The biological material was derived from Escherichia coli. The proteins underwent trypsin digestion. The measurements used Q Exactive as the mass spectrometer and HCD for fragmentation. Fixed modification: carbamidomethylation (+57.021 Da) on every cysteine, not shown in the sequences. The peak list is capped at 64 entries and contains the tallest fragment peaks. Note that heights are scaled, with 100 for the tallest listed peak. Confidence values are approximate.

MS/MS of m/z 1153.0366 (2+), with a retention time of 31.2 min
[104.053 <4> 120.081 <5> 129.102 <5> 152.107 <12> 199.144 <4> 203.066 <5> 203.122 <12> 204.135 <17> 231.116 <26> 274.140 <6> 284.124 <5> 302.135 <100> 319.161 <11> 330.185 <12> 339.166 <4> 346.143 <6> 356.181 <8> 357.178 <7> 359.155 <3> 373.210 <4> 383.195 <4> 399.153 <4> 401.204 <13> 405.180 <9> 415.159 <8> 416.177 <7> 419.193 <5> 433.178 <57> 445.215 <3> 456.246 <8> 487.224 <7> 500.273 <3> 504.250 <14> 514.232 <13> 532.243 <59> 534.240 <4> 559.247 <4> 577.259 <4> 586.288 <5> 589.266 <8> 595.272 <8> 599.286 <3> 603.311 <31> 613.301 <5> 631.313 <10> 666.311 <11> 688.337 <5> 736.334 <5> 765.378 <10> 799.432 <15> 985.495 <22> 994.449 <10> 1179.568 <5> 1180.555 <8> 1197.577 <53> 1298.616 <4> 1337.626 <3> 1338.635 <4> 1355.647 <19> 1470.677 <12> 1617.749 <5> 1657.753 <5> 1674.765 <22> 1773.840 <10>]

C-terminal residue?
The residue is lysine (K).

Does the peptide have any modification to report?
Yes, the following: crotonylation on K16.

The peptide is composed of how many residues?
A total of 22 residues.

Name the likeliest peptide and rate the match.
1) SDVMVVGFDGTPDGEK(cr)AVNDGK - firm, 98%

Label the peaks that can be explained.
b3 302.135 | b5 532.243 | b4 433.178 | y11 1197.577 | y6 603.311 | internal VM 231.116 | y9 985.495 | y16 1674.765 | y13 1355.647 | y2 204.135 | y7 799.432 | a5 504.250 | b5-H2O 514.232 | internal VM-CO 203.122 | internal VMV 330.185 | y14 1470.677 | y3 319.161 | internal PDGEK(cr)A 666.311 | b6 631.313 | y17 1773.840 | a4 405.180 | internal PDGEK(cr) 595.272 | b4-H2O 415.159 | y11-NH3 1180.555 | y4-NH3 416.177 | a3 274.140 | internal DVM 346.143 | b2 203.066 | b7 688.337 | internal VGFD 419.193 | b3-H2O 284.124 | y1-H2O 129.102 | y15 1617.749 | y6-NH3 586.288 | y11-H2O 1179.568 | imm F 120.081 | b6-H2O 613.301 | y16-NH3 1657.753 | imm M 104.053 | y12 1298.616 | y13-NH3 1338.635 | internal PDGE 399.153 | internal GEK(cr) 383.195 | internal VV 199.144 | y11^2+ 599.286 | internal DVMV 445.215 | y13-H2O 1337.626

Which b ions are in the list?
b2, b3, b4, b5, b6 and b7.

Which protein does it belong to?
Ribose import binding protein RbsB (rbsB, P02925), residues 232 to 253.

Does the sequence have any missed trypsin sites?
The peptide contains none.